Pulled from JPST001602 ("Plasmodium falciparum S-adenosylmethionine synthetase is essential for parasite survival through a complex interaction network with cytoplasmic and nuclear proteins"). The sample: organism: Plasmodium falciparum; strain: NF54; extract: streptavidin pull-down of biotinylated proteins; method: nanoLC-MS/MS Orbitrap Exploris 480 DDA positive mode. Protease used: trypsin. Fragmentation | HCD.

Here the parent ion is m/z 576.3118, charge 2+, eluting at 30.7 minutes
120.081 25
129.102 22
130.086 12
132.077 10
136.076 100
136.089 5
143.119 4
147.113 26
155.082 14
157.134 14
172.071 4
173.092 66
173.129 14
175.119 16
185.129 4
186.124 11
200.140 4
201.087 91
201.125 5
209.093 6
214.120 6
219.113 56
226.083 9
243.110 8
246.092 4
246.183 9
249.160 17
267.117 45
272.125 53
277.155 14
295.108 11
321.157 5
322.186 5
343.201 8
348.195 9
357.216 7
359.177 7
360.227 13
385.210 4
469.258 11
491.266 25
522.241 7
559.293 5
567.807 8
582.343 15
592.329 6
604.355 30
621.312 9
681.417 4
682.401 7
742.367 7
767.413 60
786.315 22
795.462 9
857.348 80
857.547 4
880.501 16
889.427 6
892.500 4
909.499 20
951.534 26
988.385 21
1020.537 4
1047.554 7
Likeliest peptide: AEALYLMNVK
Confidence in the match: near certain, 99%
Could also be: -
Monoisotopic mass: 1150.6056 Da; Error: +3.0 ppm; Intensity explained: 58%; Backbone bonds with an ion: 8 of 9; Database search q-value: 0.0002; Observed mass: 1150.609 Da; Stretches of unproven order: A1-E2
Assignments:
129.102,y1-H2O
130.086,y1-NH3
136.076,Y immonium
147.113,y1
157.134,int. AL-CO
173.092,a2
185.129,int. AL
186.124,int. NV-CO
201.087,b2
214.120,int. NV
246.092,int. MN
246.183,y2
249.160,int. LY-CO
272.125,b3
277.155,int. LY
343.201,y3-NH3
348.195,int. ALY
357.216,a4
359.177,int. LMN
360.227,y3
385.210,b4
491.266,y4
522.241,int. YLMN
567.807,p-NH3 2+
604.355,y5
767.413,y6
880.501,y7
889.427,b8-NH3
951.534,y8